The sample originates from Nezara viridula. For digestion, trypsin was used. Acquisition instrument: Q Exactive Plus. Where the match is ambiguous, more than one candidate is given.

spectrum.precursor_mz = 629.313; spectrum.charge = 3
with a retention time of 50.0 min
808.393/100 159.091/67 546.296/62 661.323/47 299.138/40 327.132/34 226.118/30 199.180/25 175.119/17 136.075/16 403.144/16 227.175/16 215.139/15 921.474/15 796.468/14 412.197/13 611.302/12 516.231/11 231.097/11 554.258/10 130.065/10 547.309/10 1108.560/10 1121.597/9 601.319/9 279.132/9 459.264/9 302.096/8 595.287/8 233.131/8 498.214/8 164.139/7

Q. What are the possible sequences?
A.
* YYVQPQWIFDSVNAR: very strong

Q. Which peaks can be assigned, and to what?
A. Y immonium (136.075) | W immonium (159.091) | y1 (175.119) | internal QP (226.118) | a2 (299.138) | b2 (327.132) | internal PQW (412.197) | y4 (459.264) | y5 (546.296) | b4 (554.258) | y6 (661.323) | y7 (808.393) | y8 (921.474)

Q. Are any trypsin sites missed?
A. Count: 0.

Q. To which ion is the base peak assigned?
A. m/z 808.393 is assigned as y7, that is, the last 7 residues (FDSVNAR), charge 1+.